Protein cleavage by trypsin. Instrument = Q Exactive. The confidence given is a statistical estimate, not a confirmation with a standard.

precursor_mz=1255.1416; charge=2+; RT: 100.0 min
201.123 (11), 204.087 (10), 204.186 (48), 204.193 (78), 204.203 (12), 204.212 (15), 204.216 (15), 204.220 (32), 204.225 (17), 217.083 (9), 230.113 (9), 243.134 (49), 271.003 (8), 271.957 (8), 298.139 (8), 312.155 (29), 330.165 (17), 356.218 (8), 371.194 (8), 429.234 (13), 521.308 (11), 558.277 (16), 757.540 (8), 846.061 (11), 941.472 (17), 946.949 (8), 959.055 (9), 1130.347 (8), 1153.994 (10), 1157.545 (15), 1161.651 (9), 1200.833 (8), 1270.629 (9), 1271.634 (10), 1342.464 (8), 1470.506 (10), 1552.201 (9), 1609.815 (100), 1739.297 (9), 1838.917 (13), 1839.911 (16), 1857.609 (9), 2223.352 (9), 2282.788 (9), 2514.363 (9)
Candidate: IELSEVTQPELISEAAYDQFVK (0.90)
Molecular formula: C113H177N25O39
Explained intensity: 41%
Bond coverage: 8 of 21
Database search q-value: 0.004
Precursor neutral mass: 2508.269 Da
Assigned peaks: y4 = 521.308; y8 = 941.472; y10 +SE = 1157.545; y11 +I = 1270.629; y14 +PEL = 1609.815; y16 +TQ = 1838.917; b2 +IE = 243.134; b3 +L = 356.218; ELS-H2O internal = 312.155; ELS internal = 330.165; LSEV internal = 429.234; y11 isotope = 1271.634; y16 isotope = 1839.911